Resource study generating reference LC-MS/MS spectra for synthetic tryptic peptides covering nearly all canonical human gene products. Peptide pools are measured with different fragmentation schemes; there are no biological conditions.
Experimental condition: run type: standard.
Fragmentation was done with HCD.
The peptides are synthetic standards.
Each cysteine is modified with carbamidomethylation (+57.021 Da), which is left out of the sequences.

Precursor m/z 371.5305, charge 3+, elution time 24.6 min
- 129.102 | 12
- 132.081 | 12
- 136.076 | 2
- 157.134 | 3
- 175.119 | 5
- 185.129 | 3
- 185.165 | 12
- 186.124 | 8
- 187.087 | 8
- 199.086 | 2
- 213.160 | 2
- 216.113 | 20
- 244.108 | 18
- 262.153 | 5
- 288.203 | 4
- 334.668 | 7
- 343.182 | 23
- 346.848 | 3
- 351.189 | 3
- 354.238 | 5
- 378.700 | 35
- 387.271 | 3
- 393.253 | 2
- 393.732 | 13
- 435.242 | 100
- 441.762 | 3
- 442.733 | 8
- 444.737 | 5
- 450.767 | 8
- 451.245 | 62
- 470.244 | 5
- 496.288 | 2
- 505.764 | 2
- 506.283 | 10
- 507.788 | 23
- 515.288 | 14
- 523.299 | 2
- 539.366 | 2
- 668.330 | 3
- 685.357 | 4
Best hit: GWIAPCRPR (confidence 0.98)
Modified residues: only the fixed ones
Elemental formula: C49H77N17O11S
Backbone bonds with an ion: 4 of 8
Residues the ladder does not order: G1-W2, P5-P8
Marked peaks:
ion	m/z
IA-CO internal	157.134
y1	175.119
IA internal	185.129
a2	216.113
b2	244.108
y5-NH3(2+)	334.668
y5(2+)	343.182
y6(2+)	378.700
y7(2+)	435.242
y5-NH3	668.330
y5	685.357